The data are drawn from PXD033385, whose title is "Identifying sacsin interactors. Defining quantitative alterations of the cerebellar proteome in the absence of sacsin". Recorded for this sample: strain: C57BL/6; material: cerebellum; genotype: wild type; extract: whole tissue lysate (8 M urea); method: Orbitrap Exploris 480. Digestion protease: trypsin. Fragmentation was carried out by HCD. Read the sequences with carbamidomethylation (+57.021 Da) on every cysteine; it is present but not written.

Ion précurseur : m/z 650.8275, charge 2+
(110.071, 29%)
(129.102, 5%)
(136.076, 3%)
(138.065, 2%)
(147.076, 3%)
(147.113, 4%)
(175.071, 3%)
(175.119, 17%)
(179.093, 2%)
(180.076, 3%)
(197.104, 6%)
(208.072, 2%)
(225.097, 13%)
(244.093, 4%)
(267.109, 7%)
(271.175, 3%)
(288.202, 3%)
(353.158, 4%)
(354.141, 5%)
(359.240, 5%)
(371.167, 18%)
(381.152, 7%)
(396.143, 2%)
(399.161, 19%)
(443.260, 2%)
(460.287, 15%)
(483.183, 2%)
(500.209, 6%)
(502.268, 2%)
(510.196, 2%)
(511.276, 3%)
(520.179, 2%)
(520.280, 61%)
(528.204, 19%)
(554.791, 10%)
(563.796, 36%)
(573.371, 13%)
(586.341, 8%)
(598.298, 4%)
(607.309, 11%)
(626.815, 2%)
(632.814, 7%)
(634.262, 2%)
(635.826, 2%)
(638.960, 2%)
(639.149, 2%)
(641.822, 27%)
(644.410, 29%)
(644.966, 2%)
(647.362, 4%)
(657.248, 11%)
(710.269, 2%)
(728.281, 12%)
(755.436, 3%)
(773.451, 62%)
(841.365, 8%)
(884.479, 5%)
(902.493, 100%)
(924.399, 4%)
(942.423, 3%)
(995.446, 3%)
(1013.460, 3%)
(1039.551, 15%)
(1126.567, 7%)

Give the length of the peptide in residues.
12 residues in total.

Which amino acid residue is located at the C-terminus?
Arginine, symbol R.

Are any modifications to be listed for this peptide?
None.

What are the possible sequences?
SSSHEEAITALR
Confidence: 99%

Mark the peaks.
[(110.071, "immonium H"), (147.076, "a(2)"), (175.071, "b(2)"), (175.119, "y(1)"), (197.104, "internal SH-CO"), (225.097, "internal SH"), (244.093, "b(3)-H2O"), (267.109, "internal HE"), (271.175, "y(2)-NH3"), (288.202, "y(2)"), (354.141, "internal SHE"), (359.240, "y(3)"), (371.167, "a(4)"), (381.152, "b(4)-H2O"), (399.161, "b(4)"), (443.260, "y(4)-NH3"), (460.287, "y(4)"), (483.183, "internal SHEE"), (500.209, "a(5)"), (510.196, "b(5)-H2O"), (511.276, "y(9)-H2O++"), (520.280, "y(9)++"), (528.204, "b(5)"), (554.791, "y(10)-H2O++"), (563.796, "y(10)++"), (573.371, "y(5)"), (607.309, "y(11)++"), (641.822, "parent-H2O++"), (644.410, "y(6)"), (657.248, "b(6)"), (710.269, "b(7)-H2O"), (728.281, "b(7)"), (755.436, "y(7)-H2O"), (773.451, "y(7)"), (841.365, "b(8)"), (884.479, "y(8)-H2O"), (902.493, "y(8)"), (924.399, "b(9)-H2O"), (942.423, "b(9)"), (995.446, "b(10)-H2O"), (1013.460, "b(10)"), (1039.551, "y(9)")]